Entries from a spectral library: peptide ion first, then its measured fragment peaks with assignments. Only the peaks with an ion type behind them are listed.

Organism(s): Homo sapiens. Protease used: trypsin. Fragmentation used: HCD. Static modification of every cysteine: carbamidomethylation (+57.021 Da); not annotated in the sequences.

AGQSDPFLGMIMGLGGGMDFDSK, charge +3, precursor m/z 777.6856
101.071   0.12 (a2+)
104.053   0.47 (M immonium)
120.081   0.10 (F immonium)
129.066   0.06 (b2+)
129.102   0.11 (y1-H2O+)
130.086   0.04 (y1-NH3+)
143.118   0.15 (int. LG-CO)
147.113   0.07 (y1+)
161.074   0.03 (int. GM-CO)
171.113   0.09 (int. LG)
186.087   0.04 (int. GQ)
189.069   0.11 (int. GM)
216.134   0.03 (y2-H2O+)
217.135   0.12 (int. PF-CO)
228.134   0.04 (int. GLG)
234.145   0.27 (y2+)
245.129   0.13 (int. PF)
257.125   0.10 (b3+)
263.101   0.03 (int. DF)
302.153   0.13 (int. LGM)
303.112   0.02 (int. GGGM)
304.095   0.03 (int. GMD)
313.115   0.03 (int. QSD-H2O)
331.125   0.02 (int. QSD)
344.156   0.04 (b4+)
349.172   0.19 (y3+)
358.212   0.07 (int. PFL)
359.174   0.03 (int. MGLG)
361.117   0.03 (int. GGMD)
378.130   0.03 (int. DFD)
415.236   0.06 (int. PFLG)
433.193   0.03 (int. GMIM)
441.173   0.07 (b5-H2O+)
442.156   0.03 (b5-NH3+)
459.183   0.12 (b5+)
478.229   0.02 (y4-H2O+)
496.240   0.24 (y4+)
546.274   0.11 (int. PFLGM)
611.267   0.20 (y5+)
659.359   0.08 (int. PFLGMI)
703.302   0.07 (b7+)
742.307   0.09 (y6+)
798.372   0.03 (b8-H2O+)
799.327   0.18 (y7+)
816.387   0.14 (b8+)
838.335   0.03 (y8-H2O+)
855.398   0.06 (b9-H2O+)
856.349   0.39 (y8+)
873.409   0.28 (b9+)
895.358   0.05 (y9-H2O+)
913.371   1.00 (y9+)
986.437   0.07 (b10-H2O+)
987.427   0.05 (b10-NH3+)
1004.449   0.41 (b10+)
1026.453   0.11 (y10+)
1083.476   0.38 (y11+)
1099.523   0.03 (b11-H2O+)
1100.510   0.03 (b11-NH3+)
1117.533   0.19 (b11+)
1214.517   0.18 (y12+)
1287.588   0.03 (b13-H2O+)
1305.594   0.12 (b13+)
1327.604   0.03 (y13+)
Estimated confidence: 0.99

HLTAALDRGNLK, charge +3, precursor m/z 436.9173
110.071   0.98 (H immonium)
129.102   1.00 (y1-H2O+)
130.086   0.36 (y1-NH3+)
147.112   0.44 (y1+)
223.155   0.40 (a2+)
226.119   0.06 (int. TAA-H2O)
244.130   0.05 (int. TAA)
251.149   0.38 (b2+)
260.197   0.07 (y2+)
294.184   0.04 (y5++)
300.156   0.06 (int. ALD)
430.916   0.09 (p-H2O+++)
476.258   0.06 (b5-H2O+)
479.279   0.07 (y9++)
494.272   0.06 (b5+)
516.274   0.06 (b10-H2O++)
525.276   0.21 (b10++)
529.802   0.28 (y10++)
581.819   0.05 (b11++)
586.345   0.16 (y11++)
587.363   0.05 (y5+)
685.359   0.04 (y6-NH3+)
702.384   0.07 (y6+)
815.470   0.06 (y7+)
886.509   0.09 (y8+)
957.544   0.06 (y9+)
Estimated confidence: 0.99

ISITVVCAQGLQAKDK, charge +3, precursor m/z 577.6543
101.071   0.11 (Q immonium)
129.102   0.43 (y1-H2O+)
130.086   0.16 (y1-NH3+)
133.043   0.09 (C(cam) immonium)
147.113   0.31 (y1+)
173.128   1.00 (a2+)
183.113   0.10 (b2-H2O+)
187.144   0.11 (int. IT-CO)
197.128   0.16 (int. IT-H2O)
201.123   0.87 (b2+)
215.139   0.27 (int. IT)
260.105   0.10 (int. VC)
262.139   0.15 (y2+)
284.160   0.22 (int. SIT-H2O)
296.196   0.28 (b3-H2O+)
299.170   0.05 (int. QGL)
300.192   0.09 (int. TVV)
302.170   0.17 (int. SIT)
314.206   0.05 (b3+)
331.142   0.05 (int. VCA)
360.133   0.06 (int. CAQ)
390.235   0.09 (y3+)
397.243   0.05 (b4-H2O+)
401.241   0.09 (int. SITV)
461.271   0.18 (y4+)
551.269   0.05 (y10-NH3++)
559.785   0.29 (y10++)
572.307   0.05 (y5-NH3+)
589.330   0.13 (y5+)
600.318   0.05 (y11-H2O++)
609.318   0.47 (y11++)
658.854   0.30 (y12++)
702.412   0.07 (y6+)
709.377   0.54 (y13++)
759.435   0.39 (y7+)
765.915   0.22 (y14++)
800.433   0.07 (y15-H2O++)
800.920   0.05 (y15-NH3++)
809.435   0.30 (y15++)
870.471   0.10 (y8-NH3+)
887.495   0.20 (y8+)
958.528   0.33 (y9+)
1118.561   0.58 (y10+)
1217.629   0.36 (y11+)
Estimated confidence: 0.99

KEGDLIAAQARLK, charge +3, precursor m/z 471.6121
101.071   0.08 (Q immonium)
102.055   0.12 (E immonium)
129.102   1.00 (y1-H2O+)
130.086   0.16 (y1-NH3+)
147.113   0.20 (y1+)
230.149   0.11 (a2+)
240.134   0.04 (b2-H2O+)
258.143   0.05 (b2+)
286.139   0.04 (int. GDL)
299.689   0.05 (y5-NH3++)
302.098   0.05 (int. EGD)
308.199   0.05 (y5++)
343.719   0.10 (y6++)
364.202   0.04 (b7++)
412.180   0.06 (b4-H2O+)
415.181   0.04 (int. EGDL)
416.297   0.04 (y3+)
430.193   0.06 (b4+)
487.335   0.20 (y4+)
515.282   0.06 (a5+)
525.267   0.04 (b5-H2O+)
526.248   0.08 (b5-NH3+)
543.276   0.39 (b5+)
598.367   0.05 (y5-NH3+)
615.395   0.30 (y5+)
642.868   0.05 (y12++)
656.358   0.15 (b6+)
686.430   0.31 (y6+)
727.397   0.11 (b7+)
740.436   0.07 (y7-NH3+)
757.462   0.58 (y7+)
Estimated confidence: 0.99